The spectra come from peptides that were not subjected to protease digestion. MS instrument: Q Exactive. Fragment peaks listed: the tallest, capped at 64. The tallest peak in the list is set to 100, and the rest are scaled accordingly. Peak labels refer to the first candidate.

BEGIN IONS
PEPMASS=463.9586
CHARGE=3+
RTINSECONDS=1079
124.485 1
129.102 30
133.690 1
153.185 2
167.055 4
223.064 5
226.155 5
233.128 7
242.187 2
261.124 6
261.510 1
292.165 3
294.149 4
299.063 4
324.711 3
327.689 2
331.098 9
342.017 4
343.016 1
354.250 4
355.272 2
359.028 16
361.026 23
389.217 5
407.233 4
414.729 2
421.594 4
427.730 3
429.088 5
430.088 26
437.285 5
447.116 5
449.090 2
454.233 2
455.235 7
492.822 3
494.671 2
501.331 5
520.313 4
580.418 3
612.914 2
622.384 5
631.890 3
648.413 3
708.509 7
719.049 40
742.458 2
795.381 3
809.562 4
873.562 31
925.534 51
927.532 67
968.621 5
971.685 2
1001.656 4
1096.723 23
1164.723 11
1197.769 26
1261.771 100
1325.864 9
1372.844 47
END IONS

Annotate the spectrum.
y2 at 294.149; y3 at 407.233; y4 at 520.313; y5 at 648.413; y5(2+) at 324.711; y7 at 873.562; y7(2+) at 437.285; y8 at 1001.656; y8(2+) at 501.331; y9 at 1164.723; y10 at 1261.771; b2 at 226.155; b3 at 389.217; b6 at 742.458; b9 at 1096.723; b10(2+) at 612.914; y7-CH4SO at 809.562; y8-NH3(2+) at 492.822; y10-CH4SO at 1197.769; int(KPK) at 354.250; int(KII) at 355.272; int(PKKII) at 580.418

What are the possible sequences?
KPYKPKKIIKM(ox)
Confidence: 0.99

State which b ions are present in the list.
b2, b3, b6, b9 and b10.

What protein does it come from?
E3 ubiquitin-protein ligase MYCBP2 (MYCBP2, O75592), residues 625 to 635.

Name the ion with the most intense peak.
m/z 1261.771 represents y10, namely the last 10 residues (PYKPKKIIKM), charge 1+.

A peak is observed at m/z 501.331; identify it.
m/z 501.331 is assigned as y8(2+), that is, the last 8 residues (KPKKIIKM), charge 2+.